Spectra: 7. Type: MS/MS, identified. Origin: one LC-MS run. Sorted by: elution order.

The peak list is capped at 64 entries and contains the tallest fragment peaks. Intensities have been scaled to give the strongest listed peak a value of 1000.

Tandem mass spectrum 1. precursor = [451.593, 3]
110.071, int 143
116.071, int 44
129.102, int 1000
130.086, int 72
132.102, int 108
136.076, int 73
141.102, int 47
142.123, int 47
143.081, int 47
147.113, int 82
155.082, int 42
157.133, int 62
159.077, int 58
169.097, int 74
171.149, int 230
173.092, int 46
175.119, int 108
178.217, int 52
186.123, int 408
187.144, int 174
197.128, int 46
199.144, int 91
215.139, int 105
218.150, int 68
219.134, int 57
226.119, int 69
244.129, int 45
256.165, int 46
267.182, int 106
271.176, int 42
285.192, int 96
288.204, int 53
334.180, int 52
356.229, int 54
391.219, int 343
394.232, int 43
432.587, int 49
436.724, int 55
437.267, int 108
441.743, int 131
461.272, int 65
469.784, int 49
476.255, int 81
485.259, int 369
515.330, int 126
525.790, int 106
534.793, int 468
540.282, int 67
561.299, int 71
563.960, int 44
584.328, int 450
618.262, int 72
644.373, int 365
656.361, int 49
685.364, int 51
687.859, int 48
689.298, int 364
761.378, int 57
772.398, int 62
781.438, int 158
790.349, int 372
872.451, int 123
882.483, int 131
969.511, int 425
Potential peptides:
1) GKVVSTHEQVLR (confident, 99%)
Matched peaks:
* 175.119 = y1
* 288.204 = y2
* 515.330 = y4
* 644.373 = y5
* 781.438 = y6
* 391.219 = y6 2+
* 882.483 = y7
* 441.743 = y7 2+
* 969.511 = y8
* 485.259 = y8 2+
* 534.793 = y9 2+
* 584.328 = y10 2+
* 432.587 = y11 3+
* 186.123 = b2
* 285.192 = b3
* 271.176 = y2-NH3
* 476.255 = y8-H2O 2+
* 525.790 = y9-H2O 2+
* 169.097 = b2-NH3
* 267.182 = b3-H2O
* 171.149 = internal VV-CO
* 199.144 = internal VV
* 110.071 = H immonium

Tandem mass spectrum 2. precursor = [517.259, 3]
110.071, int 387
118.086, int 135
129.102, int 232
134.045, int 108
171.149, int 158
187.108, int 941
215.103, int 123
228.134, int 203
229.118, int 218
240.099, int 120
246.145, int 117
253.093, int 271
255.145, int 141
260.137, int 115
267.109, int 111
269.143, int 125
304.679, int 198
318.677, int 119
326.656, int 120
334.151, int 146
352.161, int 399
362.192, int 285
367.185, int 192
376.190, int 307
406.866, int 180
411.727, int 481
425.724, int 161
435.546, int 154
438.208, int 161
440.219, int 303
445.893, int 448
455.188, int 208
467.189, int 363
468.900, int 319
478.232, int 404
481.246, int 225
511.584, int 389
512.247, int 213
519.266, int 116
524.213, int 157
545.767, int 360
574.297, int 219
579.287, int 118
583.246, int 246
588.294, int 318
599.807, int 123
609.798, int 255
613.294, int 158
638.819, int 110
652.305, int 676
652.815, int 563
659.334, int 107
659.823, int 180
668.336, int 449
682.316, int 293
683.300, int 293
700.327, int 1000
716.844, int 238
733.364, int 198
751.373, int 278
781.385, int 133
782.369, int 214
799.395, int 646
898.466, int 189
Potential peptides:
1) DVHDGKVVSTHEQV (confident, 99%)
Matched peaks:
* 118.086 = y1
* 246.145 = y2
* 512.247 = y4
* 613.294 = y5
* 700.327 = y6
* 799.395 = y7
* 898.466 = y8
* 599.807 = y11 2+
* 668.336 = y12 2+
* 445.893 = y12 3+
* 215.103 = b2
* 352.161 = b3
* 467.189 = b4
* 524.213 = b5
* 652.305 = b6
* 326.656 = b6 2+
* 751.373 = b7
* 376.190 = b7 2+
* 425.724 = b8 2+
* 588.294 = b11 2+
* 652.815 = b12 2+
* 716.844 = b13 2+
* 228.134 = y2-H2O
* 229.118 = y2-NH3
* 682.316 = y6-H2O
* 683.300 = y6-NH3
* 781.385 = y7-H2O
* 782.369 = y7-NH3
* 659.334 = y12-H2O 2+
* 659.823 = y12-NH3 2+
* 334.151 = b3-H2O
* 733.364 = b7-H2O
* 367.185 = b7-H2O 2+
* 579.287 = b11-H2O 2+
* 187.108 = a2
* 511.584 = p-NH3 3+
* 253.093 = internal HD
* 267.109 = internal HE
* 438.208 = internal HDGK
* 455.188 = internal STHE
* 110.071 = H immonium

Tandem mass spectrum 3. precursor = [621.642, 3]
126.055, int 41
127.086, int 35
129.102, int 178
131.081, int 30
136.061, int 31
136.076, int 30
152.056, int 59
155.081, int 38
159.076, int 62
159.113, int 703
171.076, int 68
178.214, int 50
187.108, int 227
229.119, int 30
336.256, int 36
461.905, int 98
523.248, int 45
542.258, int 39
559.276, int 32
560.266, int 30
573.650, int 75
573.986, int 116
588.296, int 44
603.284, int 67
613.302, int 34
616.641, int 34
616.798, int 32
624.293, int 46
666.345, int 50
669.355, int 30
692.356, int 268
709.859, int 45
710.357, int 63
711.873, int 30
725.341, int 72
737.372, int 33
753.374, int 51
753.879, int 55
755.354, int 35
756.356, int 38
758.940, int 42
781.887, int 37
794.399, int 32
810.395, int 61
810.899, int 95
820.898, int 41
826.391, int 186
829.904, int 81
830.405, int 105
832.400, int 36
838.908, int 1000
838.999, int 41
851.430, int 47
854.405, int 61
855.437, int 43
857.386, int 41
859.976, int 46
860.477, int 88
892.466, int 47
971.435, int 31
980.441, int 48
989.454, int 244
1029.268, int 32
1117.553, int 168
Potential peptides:
1) SVGGGSSTIKYTTTSSSSR (confident, 99%)
Matched peaks:
* 523.248 = y5
* 624.293 = y6
* 725.341 = y7
* 826.391 = y8
* 989.454 = y9
* 1117.553 = y10
* 559.276 = y10 2+
* 666.345 = y12 2+
* 709.859 = y13 2+
* 753.374 = y14 2+
* 781.887 = y15 2+
* 810.395 = y16 2+
* 838.908 = y17 2+
* 187.108 = b2
* 971.435 = y9-H2O
* 829.904 = y17-H2O 2+
* 830.405 = y17-NH3 2+
* 159.113 = a2
* 136.076 = Y immonium
* 710.357 = y13 2+ iso1
* 753.879 = y14 2+ iso1
* 810.899 = y16 2+ iso1

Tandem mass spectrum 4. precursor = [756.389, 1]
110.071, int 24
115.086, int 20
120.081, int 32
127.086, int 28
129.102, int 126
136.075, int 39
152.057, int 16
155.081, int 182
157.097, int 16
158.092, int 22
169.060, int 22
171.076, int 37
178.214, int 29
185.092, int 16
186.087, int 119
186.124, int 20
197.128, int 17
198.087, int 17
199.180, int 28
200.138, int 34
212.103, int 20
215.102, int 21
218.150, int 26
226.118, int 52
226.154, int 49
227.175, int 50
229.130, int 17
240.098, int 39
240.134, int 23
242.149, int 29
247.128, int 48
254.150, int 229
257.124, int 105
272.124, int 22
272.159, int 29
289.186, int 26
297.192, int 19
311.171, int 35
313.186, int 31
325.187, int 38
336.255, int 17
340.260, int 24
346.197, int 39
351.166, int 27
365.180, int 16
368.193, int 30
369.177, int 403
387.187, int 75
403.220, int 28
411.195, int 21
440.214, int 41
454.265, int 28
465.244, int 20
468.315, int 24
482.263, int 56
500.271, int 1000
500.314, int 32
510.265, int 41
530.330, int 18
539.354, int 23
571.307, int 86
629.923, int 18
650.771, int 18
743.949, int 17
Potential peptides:
1) NAAPGVDL (confident, 99%)
Matched peaks:
* 247.128 = y2
* 346.197 = y3
* 403.220 = y4
* 500.271 = y5
* 571.307 = y6
* 186.087 = b2
* 257.124 = b3
* 411.195 = b5
* 510.265 = b6
* 482.263 = y5-H2O
* 158.092 = a2
* 229.130 = a3
* 127.086 = internal PG-CO
* 129.102 = internal GV-CO
* 155.081 = internal PG
* 157.097 = internal GV
* 215.102 = internal VD
* 226.118 = internal APG
* 240.134 = internal AAP
* 254.150 = internal PGV
* 272.124 = internal GVD
* 325.187 = internal APGV
* 369.177 = internal PGVD

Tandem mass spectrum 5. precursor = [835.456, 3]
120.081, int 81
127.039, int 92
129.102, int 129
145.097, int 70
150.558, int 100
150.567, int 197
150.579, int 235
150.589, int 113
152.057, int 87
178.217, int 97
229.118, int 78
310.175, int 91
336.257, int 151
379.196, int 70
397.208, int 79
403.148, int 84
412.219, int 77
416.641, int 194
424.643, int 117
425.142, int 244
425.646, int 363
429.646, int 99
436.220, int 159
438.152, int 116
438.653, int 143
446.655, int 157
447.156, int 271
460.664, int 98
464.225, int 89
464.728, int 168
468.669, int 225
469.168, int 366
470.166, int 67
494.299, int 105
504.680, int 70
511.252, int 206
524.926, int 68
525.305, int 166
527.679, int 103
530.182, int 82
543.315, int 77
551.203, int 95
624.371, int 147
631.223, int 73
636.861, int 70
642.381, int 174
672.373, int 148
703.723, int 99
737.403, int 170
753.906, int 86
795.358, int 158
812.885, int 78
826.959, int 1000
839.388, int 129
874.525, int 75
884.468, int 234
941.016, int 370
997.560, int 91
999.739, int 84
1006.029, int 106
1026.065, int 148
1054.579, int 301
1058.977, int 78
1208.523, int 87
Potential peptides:
1) [Gln->pyro-Glu]-QIATGGIIDPKESHRLPVDIAYK (fairly confident, 90%)
Matched peaks:
* 310.175 = y2
* 494.299 = y4
* 826.959 = y14 2+
* 884.468 = y15 2+
* 941.016 = y16 2+
* 997.560 = y17 2+
* 1026.065 = y18 2+
* 1054.579 = y19 2+
* 397.208 = b4
* 511.252 = b6
* 1006.029 = b19 2+
* 129.102 = y1-H2O
* 379.196 = b4-H2O
* 436.220 = b5-H2O

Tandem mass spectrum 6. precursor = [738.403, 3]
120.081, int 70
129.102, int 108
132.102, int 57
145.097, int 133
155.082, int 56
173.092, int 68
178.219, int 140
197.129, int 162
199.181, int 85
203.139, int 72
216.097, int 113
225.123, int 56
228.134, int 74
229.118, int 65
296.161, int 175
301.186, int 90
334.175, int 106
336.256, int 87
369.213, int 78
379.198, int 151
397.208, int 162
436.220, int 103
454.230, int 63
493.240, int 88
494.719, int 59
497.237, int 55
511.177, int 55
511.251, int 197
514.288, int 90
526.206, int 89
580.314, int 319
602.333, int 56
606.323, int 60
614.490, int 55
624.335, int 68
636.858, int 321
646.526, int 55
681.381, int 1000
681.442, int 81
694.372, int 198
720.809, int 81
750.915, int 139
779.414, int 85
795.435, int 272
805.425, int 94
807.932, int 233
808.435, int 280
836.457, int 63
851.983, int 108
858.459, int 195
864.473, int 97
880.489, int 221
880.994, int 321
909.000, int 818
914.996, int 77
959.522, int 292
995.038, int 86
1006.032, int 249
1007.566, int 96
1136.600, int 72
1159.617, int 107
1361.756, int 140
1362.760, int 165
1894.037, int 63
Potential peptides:
1) [Gln->pyro-Glu]-QIATGGIIDPKESHRLPVDIA (confident, 99%)
Matched peaks:
* 203.139 = y2
* 514.288 = y5
* 1007.566 = y9
* 1136.600 = y10
* 1361.756 = y12
* 681.381 = y12 2+
* 795.435 = y14 2+
* 851.983 = y15 2+
* 880.489 = y16 2+
* 909.000 = y17 2+
* 959.522 = y18 2+
* 995.038 = y19 2+
* 225.123 = b2
* 296.161 = b3
* 397.208 = b4
* 454.230 = b5
* 511.251 = b6
* 624.335 = b7
* 1006.032 = b19 2+
* 379.198 = b4-H2O
* 436.220 = b5-H2O
* 493.240 = b6-H2O
* 606.323 = b7-H2O
* 197.129 = a2
* 369.213 = a4
* 145.097 = internal AT-CO
* 155.082 = internal AT-H2O
* 173.092 = internal AT
* 216.097 = internal TGG
* 228.134 = internal GGI
* 229.118 = internal ID
* 880.994 = y16 2+ iso1
* 1362.760 = y12 iso1

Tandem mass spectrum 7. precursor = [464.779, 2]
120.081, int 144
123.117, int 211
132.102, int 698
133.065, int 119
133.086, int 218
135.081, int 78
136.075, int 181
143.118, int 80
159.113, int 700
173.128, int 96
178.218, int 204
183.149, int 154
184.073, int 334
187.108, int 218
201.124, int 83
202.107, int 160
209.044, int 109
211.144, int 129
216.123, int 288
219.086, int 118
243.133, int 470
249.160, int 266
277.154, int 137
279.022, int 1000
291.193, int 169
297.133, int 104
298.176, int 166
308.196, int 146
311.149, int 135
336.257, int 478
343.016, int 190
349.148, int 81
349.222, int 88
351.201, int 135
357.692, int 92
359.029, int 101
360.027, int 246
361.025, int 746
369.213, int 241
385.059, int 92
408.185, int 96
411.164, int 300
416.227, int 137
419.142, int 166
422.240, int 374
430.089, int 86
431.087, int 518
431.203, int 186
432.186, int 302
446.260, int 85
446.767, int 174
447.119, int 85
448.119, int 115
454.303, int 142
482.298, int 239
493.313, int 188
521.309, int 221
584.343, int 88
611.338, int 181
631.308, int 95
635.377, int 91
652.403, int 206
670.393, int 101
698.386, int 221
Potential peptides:
1) IYPPINVL (fairly confident, 90%)
Matched peaks:
* 132.102 = y1
* 652.403 = y6
* 277.154 = b2
* 584.343 = b5
* 698.386 = b6
* 635.377 = y6-NH3
* 249.160 = a2
* 670.393 = a6
* 136.075 = Y immonium

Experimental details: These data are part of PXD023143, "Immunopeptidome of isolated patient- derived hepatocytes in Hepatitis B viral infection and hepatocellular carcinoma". The specimen is from Homo sapiens. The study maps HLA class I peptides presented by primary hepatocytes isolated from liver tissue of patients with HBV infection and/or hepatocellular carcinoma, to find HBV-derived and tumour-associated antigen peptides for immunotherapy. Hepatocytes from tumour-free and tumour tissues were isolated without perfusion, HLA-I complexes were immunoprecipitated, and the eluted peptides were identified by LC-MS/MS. No enzymatic digestion preceded the measurement of these peptides. Recorded with HCD fragmentation (instrument: Orbitrap Fusion Lumos).